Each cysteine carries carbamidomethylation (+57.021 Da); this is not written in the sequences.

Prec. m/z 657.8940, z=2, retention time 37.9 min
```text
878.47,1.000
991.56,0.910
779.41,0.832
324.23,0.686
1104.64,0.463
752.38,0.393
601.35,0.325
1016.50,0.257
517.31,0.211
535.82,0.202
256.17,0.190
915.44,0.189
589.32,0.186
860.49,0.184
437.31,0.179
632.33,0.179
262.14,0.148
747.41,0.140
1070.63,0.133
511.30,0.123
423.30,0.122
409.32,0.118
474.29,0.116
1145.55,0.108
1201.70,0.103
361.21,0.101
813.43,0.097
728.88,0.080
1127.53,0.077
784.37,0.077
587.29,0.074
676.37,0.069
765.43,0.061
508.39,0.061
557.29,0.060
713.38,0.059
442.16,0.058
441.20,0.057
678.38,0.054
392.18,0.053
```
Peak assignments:
- y4, 517.31
- y5, 632.33
- y6, 779.41
- y7, 878.47
- y8, 991.56
- y9, 1104.64
- y10, 1201.70
- y10++, 601.35
- b3, 324.23
- b4, 437.31
- a4, 409.32
- int PIIV, 423.30
Best candidate: LPIIVFDLTQR
Chance of being right: 99%
Next best: nothing close
Modifications: none
Elemental formula: C62H103N15O16
Monoisotopic mass: 1313.7707 Da
Precursor error: +2.1 ppm
Share of listed intensity explained: 60%
Bonds covered: 7 of 10
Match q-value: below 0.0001
Protein match: Uridylate kinase (pyrH, Q1D1I1)
Protein positions: 215-225
Species: Myxococcus xanthus
Precursor neutral mass: 1313.773 Da
Order taken from the database: L8-R11
Probably co-isolated: GVVLQDTLETYYDLVDK/3 at m/z 657.67, with b3 256.17, y2 262.14, y3 361.21, y4 474.29, y5 589.32, b7 713.38, y6 752.38, y7 915.44, y8 1016.50

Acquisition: Material from Myxococcus xanthus DK 1622 was analysed. Sample details: strain: DK1622 background; material: cells. The peptides come from proteins digested with trypsin. Instrument: Orbitrap Exploris 480; fragmentation: HCD.